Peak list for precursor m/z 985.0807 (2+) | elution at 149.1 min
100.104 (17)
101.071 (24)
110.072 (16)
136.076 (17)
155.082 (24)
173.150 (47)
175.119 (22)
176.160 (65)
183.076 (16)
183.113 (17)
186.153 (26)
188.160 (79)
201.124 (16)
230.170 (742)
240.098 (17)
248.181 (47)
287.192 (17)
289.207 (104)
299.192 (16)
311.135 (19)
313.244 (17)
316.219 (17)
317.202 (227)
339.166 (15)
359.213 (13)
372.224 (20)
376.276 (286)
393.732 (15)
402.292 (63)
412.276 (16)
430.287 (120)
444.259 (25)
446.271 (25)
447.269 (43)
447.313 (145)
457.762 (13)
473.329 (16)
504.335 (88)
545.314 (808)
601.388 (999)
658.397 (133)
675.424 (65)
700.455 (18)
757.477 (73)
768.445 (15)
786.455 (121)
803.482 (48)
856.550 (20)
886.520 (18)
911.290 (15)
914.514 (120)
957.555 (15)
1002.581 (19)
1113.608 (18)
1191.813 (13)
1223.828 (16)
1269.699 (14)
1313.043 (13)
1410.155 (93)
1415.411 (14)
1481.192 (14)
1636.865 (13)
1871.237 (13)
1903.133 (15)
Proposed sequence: [TMT6plex]-SLDLQQAQVGVPGAK[TMT6plex], 99%
PTMs: a TMT 6/10/11-plex tag on the N-terminus and a TMT 6/10/11-plex tag on K15
Calculated mass: 1968.1410 Da
Precursor error: +3.0 ppm
Organism: Emiliania huxleyi
Observed mass: 1968.147 Da
Order not shown by the fragments: A7-Q8
Ions assigned: y1 (376.276); y2 (447.313); y3 (504.335); y4 (601.388); y5 (700.455); y6 (757.477); y7 (856.550); b1 (317.202); b2 (430.287); b3 (545.314); b4 (658.397); b5 (786.455); b6 (914.514); b8 (1113.608); b10 (1269.699); b2-H2O (412.276); b5-H2O (768.445); a1 (289.207); a2 (402.292); a6 (886.520); internal PG (155.082); immonium Q (101.071); cleaved tag (230.170)

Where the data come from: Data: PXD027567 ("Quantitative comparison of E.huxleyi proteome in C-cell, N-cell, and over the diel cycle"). Taxonomy: Emiliania huxleyi. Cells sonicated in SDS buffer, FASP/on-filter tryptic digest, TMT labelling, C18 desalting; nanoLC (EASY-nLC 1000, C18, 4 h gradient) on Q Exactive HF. Protease: trypsin. MS2 spectra: HCD, acquired on Q Exactive HF.